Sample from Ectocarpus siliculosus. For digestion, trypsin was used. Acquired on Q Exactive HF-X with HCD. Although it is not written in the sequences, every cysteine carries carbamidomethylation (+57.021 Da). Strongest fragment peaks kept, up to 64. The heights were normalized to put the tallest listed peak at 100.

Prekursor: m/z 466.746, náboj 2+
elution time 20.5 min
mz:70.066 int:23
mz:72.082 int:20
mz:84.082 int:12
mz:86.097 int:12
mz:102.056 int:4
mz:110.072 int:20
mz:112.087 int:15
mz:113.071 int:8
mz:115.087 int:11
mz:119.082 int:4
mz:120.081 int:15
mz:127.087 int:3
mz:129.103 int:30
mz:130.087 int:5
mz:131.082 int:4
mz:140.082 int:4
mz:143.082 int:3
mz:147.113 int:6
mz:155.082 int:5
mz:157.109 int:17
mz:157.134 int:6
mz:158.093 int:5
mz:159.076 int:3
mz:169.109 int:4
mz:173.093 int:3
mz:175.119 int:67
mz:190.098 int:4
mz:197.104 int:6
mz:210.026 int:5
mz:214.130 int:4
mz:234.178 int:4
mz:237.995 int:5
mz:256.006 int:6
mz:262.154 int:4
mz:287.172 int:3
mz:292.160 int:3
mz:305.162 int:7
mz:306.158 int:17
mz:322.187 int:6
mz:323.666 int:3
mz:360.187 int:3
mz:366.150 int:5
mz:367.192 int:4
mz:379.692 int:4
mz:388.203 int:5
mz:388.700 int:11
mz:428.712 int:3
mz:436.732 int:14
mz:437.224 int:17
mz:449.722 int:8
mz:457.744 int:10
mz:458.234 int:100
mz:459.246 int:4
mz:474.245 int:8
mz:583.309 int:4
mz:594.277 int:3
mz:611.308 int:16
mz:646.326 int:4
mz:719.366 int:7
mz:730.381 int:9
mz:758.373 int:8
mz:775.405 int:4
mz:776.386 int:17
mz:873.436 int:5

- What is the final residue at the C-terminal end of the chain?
  That is arginine (R).

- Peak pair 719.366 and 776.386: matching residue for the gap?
  The match is glycine (G): gap 57.020, residue mass 57.021.

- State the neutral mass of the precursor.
  931.477 Da, found by subtracting 1.00728 from the m/z and multiplying the difference by 2.

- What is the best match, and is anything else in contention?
  RGPYHFR
Certainty: near certain, 99%

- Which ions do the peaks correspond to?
  immonium P	70.066
immonium H	110.072
immonium R-NH3	112.087
immonium F	120.081
internal GP-CO	127.087
internal GP	155.082
y(1)-H2O	157.109
y(1)-NH3	158.093
y(1)	175.119
b(2)-NH3	197.104
b(2)	214.130
y(2)-NH3	305.162
b(5)²⁺	306.158
y(2)	322.187
y(5)²⁺	360.187
b(6)²⁺	379.692
y(6)²⁺	388.700
p-H2O²⁺	457.744
p-NH3²⁺	458.234
y(3)	459.246
b(4)	474.245
a(5)	583.309
b(5)-NH3	594.277
b(5)	611.308
y(5)	719.366
a(6)	730.381
b(6)	758.373
y(6)	776.386

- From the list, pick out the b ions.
  b2, b4, b5 and b6.

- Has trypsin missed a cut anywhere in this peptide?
  Total missed: 1 (after R1).

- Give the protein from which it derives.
  60S ribosomal protein L13a (Esi_0008_0066, D7G6W9), residues 67 to 73.